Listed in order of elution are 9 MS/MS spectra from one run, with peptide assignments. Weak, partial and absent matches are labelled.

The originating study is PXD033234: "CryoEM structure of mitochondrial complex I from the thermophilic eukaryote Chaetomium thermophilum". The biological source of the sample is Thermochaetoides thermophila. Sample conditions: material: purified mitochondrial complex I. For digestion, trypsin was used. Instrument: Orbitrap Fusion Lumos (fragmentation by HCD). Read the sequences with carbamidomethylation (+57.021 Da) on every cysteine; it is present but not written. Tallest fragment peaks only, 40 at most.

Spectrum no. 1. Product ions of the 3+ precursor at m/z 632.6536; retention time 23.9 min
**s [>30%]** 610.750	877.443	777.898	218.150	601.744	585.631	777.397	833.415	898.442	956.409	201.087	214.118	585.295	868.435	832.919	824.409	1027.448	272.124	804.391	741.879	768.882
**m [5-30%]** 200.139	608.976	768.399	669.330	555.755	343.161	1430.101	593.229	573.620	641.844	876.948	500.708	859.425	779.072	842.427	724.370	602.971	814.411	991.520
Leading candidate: AAAEAAEYKHKEELIAK + an aluminium ion in place of three protons (+23.958 Da) (site open) (uncertain)
Identified fragments: y2+ 218.150, y8+ 991.520, y10++ 641.844, y12++ 741.879, y13++ 777.397, y15++ 877.443, y15+++ 585.295, y16+++ 608.976, b3+ 214.118, b4+ 343.161, y2-H2O+ 200.139, y13-H2O++ 768.399, y13-NH3++ 768.882, y14-H2O++ 832.919, y15-H2O++ 868.435, internal-AAE 272.124, y15+++ iso1 585.631, y13++ iso1 777.898, y14-H2O++ iso1 833.415

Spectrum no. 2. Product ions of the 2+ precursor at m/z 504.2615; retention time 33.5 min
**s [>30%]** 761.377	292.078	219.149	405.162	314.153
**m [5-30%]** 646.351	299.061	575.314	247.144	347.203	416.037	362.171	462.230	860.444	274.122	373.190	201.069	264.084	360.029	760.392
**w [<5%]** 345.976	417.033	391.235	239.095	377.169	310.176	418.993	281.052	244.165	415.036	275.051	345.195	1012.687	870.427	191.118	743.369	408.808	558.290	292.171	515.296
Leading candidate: FVDALN[Deamidated]ATR (secure)
Explained intensity: 44% | Bonds covered: 6 of 8 | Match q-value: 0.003
Identified fragments: y3+ 347.203, y4+ 462.230, y5+ 575.314, y6+ 646.351, y7+ 761.377, y8+ 860.444, b2+ 247.144, b3+ 362.171, y5-NH3+ 558.290, y7-H2O+ 743.369, a2+ 219.149

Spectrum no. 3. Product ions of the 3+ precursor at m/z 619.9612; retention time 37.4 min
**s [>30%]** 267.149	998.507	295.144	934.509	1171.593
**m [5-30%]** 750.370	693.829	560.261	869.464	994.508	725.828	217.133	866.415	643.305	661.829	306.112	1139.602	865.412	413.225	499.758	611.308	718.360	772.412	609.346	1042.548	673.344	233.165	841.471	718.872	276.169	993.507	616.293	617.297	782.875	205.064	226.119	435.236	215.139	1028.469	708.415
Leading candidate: FFLTGMM[Dioxidation]PEVIM[Oxidation]HTR (uncertain) / FFLTGM[Dioxidation]MPEVIM[Oxidation]HTR (uncertain)
These differ only in where the modification sits.
Identified fragments (top candidate): y2+ 276.169, y3+ 413.225, y4+ 560.261, y5+ 673.344, y6+ 772.412, y8+ 998.507, y8++ 499.758, y12++ 725.828, b2+ 295.144, y5-CH4SO+ 609.346, y6-CH4SO+ 708.415, y8-CH4SO+ 934.509, y12-CH4SO++ 693.829, a2+ 267.149, internal-LT 215.139

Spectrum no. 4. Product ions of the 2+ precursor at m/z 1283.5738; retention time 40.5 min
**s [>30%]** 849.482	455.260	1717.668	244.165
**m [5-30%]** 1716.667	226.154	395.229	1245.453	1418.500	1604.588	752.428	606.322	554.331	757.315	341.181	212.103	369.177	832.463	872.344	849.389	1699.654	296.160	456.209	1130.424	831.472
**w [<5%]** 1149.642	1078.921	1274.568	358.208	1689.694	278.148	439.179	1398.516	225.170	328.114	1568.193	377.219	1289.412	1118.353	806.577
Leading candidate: KPDDWDDEEDGDWIPPTVPNPK selected as M+1 (secure)
Explained intensity: 84% | Bonds covered: 13 of 21 | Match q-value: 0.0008
Identified fragments: y2+ 244.165, y3+ 358.208, y4+ 455.260, y5+ 554.331, y7+ 752.428, y8+ 849.482, b2+ 226.154, b3+ 341.181, b4+ 456.209, b6+ 757.315, b7+ 872.344, b9+ 1130.424, b10+ 1245.453, b14+ 1716.667, y8-H2O+ 831.472, y8-NH3+ 832.463, b4-NH3+ 439.179, precursor-NH3++ 1274.568, internal-PN 212.103, internal-PPT-H2O 278.148, internal-PPT 296.160, internal-PDD 328.114, internal-PPTV 395.229, internal-PPTVPN 606.322, b14+ iso1 1717.668

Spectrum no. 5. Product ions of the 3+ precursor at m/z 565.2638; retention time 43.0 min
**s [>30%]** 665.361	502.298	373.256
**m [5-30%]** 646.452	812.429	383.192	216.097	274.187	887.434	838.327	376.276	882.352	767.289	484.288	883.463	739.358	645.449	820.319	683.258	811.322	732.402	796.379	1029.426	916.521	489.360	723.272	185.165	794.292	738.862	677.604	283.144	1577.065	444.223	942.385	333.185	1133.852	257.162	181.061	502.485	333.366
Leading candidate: TNTNVEQAFYEVVR with an aluminium ion in place of three protons (+23.958 Da) (unlocalised) (probable)
Identified fragments: y2+ 274.187, y3+ 373.256, y4+ 502.298, y5+ 665.361, y5++ 333.185, y6+ 812.429, y7+ 883.463, b2+ 216.097, b6+ 683.258, b7+ 811.322, b8+ 882.352, b9+ 1029.426, y2-NH3+ 257.162, y4-H2O+ 484.288, b7-NH3+ 794.292

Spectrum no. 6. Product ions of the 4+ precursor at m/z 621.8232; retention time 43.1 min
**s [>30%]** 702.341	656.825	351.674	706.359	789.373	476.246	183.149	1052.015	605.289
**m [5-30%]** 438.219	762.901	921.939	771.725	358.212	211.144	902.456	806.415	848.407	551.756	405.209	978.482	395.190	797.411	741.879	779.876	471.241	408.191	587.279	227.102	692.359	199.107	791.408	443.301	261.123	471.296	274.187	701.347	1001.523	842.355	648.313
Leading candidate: GIPIFLFHGRDNDVLSPEATER selected as M+1 (secure)
Explained intensity: 66% | Bonds covered: 13 of 21 | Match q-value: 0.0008
Identified fragments: y3+ 405.209, y4+ 476.246, y5+ 605.289, y6+ 702.341, y6++ 351.674, y7+ 789.373, y7++ 395.190, y8+ 902.456, y9+ 1001.523, y14++ 779.876, y15++ 848.407, y16++ 921.939, y17++ 978.482, y18++ 1052.015, y20+++ 771.725, b13++ 741.879, b14++ 791.408, y5-H2O+ 587.279, internal-IP-CO 183.149, internal-PE-CO 199.107, internal-IP 211.144, internal-PE 227.102, internal-PIF 358.212, internal-IPIF 471.296

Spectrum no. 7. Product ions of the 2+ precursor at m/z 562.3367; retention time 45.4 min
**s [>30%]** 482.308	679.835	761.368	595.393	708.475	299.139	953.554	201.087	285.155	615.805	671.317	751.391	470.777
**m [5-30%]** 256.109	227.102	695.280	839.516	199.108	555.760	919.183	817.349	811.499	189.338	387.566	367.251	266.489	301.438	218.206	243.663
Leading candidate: AVNMLLPLPR (secure)
Explained intensity: 30% | Bonds covered: 5 of 9 | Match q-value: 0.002
Identified fragments: y4+ 482.308, y5+ 595.393, y6+ 708.475, y7+ 839.516, y8+ 953.554, b3+ 285.155

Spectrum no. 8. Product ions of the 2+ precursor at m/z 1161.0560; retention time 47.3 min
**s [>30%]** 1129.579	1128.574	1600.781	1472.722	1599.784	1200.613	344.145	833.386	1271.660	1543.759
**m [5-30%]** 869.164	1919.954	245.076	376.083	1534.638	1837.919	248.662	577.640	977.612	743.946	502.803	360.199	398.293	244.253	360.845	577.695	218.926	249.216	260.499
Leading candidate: EDVMFVGANSAAPVVAWTDNAR selected as M+1 (probable)
Explained intensity: 45% | Bonds covered: 6 of 21 | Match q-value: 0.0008
Identified fragments: y3+ 360.199, y7+ 833.386, y10+ 1128.574, y16+ 1599.784, b2+ 245.076, b3+ 344.145, y10+ iso1 1129.579, y16+ iso1 1600.781

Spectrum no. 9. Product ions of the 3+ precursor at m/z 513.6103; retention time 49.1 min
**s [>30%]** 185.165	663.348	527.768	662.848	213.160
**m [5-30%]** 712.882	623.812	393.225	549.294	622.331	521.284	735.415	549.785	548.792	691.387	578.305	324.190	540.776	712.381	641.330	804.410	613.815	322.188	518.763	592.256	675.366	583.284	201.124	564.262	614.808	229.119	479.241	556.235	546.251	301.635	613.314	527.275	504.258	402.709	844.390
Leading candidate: IVVEPLELTQAFR with an aluminium ion in place of three protons (+23.958 Da); the site is not settled (probable)
Identified fragments: y2+ 322.188, y3+ 393.225, y4+ 521.284, y5+ 622.331, y6+ 735.415, b2+ 213.160, b6+ 675.366, b7+ 804.410, y4-NH3+ 504.258, a2+ 185.165